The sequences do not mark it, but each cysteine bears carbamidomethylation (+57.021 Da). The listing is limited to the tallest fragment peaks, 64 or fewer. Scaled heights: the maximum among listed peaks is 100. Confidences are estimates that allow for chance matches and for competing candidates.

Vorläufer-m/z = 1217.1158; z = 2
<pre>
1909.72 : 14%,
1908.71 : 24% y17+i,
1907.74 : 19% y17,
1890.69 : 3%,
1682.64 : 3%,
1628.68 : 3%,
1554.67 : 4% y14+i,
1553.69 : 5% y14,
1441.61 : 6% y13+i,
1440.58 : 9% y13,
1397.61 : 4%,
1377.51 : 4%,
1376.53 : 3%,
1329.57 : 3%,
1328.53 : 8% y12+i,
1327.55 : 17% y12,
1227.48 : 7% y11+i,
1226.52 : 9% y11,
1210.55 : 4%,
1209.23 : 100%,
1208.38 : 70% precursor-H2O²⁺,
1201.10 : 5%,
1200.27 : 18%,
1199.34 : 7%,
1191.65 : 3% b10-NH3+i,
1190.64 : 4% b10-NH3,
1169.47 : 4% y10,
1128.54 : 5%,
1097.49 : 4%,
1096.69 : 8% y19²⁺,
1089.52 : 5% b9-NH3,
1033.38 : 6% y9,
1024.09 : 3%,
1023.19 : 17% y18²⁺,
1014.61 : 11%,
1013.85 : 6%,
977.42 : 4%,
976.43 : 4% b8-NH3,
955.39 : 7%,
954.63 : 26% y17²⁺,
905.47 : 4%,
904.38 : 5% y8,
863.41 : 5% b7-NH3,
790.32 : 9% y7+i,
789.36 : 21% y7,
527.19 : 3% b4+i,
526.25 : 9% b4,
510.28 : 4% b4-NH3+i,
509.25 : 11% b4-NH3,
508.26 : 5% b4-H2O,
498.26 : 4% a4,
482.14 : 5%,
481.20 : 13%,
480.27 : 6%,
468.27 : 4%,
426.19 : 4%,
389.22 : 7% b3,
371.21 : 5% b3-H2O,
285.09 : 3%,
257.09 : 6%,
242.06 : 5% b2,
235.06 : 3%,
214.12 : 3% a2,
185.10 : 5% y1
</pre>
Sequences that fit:
* QLFHPEQLITGK(+8.01)EDAANNYAR(+10.01) (high, 99%)
Calculated monoisotopic mass: 2432.2203 Da
Backbone bonds with an ion: 12 of 20
Measured neutral mass: 2432.217 Da
Residues the ladder does not order: Q1-L2, P5-Q7, A15-A20

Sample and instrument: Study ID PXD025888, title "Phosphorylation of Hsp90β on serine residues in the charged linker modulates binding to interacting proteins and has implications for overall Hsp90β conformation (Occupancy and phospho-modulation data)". The sample derives from Homo sapiens. The instrument in this experiment was Orbitrap Fusion. Fragment tolerance: 0.5 m/z.